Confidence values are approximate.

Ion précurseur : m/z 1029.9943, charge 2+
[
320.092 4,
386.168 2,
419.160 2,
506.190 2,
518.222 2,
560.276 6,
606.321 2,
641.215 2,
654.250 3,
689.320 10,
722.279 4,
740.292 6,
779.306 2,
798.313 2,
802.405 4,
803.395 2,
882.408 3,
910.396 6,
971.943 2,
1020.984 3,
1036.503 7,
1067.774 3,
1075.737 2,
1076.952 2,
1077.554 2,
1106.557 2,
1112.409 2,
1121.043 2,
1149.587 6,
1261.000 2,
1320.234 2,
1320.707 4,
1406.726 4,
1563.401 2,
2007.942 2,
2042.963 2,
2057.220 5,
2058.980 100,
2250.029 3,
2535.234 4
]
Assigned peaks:
parent+: 2058.980
y6+: 689.320
y9+: 1036.503
y10+: 1149.587
b7+: 740.292
b9+: 910.396
y5+: 560.276
y7+: 802.405
b7-H2O+: 722.279
y13+: 1406.726
b3+: 320.092
parent-H2O++: 1020.984
b8-H2O+: 779.306
b5+: 506.190
b4+: 419.160
internal DAAQ: 386.168
Best match: GM(+15.99)DVSFSGILSFIEDAAQR
Posterior probability: 99%
Competing matches: nothing close
PTMs: oxidation on M2 | Mass error: +0.6 ppm | Protein: tRNA N6-adenosine threonylcarbamoyltransferase (Osgep, Q8BWU5) | Taxon: Mus musculus | Neutral mass: 2057.974 Da | Order not fixed by the main ion series: G1-D3, G8-I9, S11-F12, D15-R19

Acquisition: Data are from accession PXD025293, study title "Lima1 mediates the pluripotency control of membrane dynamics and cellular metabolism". organism=Mus musculus. Recorded for this sample: treatment: proximity-dependent biotinylation of Lima1 interactors; extract: anti-biotin antibody enrichment of biotinylated peptides. Digestion protease: trypsin. Run on timsTOF Pro. Multiply charged fragments may be listed at their singly charged m/z, since the data were charge-deconvoluted.